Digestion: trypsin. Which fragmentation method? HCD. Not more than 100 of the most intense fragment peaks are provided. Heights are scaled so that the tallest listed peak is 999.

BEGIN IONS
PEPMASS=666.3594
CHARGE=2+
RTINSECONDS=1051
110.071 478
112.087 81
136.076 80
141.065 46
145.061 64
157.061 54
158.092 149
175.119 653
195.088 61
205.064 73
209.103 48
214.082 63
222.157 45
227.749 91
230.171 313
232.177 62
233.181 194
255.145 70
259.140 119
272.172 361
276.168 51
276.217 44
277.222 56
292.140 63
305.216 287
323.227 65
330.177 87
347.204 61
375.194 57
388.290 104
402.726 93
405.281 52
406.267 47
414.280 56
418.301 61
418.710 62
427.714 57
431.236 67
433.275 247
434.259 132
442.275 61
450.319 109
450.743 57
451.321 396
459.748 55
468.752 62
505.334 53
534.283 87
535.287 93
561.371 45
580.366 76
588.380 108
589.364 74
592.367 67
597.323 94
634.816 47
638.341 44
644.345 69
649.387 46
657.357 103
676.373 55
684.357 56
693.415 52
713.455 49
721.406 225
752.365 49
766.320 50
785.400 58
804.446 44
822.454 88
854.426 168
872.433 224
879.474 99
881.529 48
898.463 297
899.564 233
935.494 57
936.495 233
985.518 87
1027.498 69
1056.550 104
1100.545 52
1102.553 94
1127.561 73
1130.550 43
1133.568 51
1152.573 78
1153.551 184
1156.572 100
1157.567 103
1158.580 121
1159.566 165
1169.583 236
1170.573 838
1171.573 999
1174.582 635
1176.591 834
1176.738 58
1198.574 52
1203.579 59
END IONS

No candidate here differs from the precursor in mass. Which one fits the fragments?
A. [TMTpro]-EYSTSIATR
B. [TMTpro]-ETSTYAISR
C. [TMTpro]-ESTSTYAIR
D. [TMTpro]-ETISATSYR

[TMTpro]-EYSTSIATR, option A. For the b and y ions, the match counts are 11 for A, 3 for B, 3 for C and 3 for D.

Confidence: confident
Assignments:
175.119 → y1
898.463 → y8
305.216 → tag ion
872.433 → b5
854.426 → b5-H2O
158.092 → y1-NH3
434.259 → b1
259.140 → y2-NH3
1056.550 → b7
657.357 → precursor-H2O++
597.323 → b2
985.518 → b6
330.177 → y3-NH3
112.087 → immonium R-NH3
136.076 → immonium Y
442.275 → y4-H2O
347.204 → y3
785.400 → b4
684.357 → b3
276.168 → y2
406.267 → a1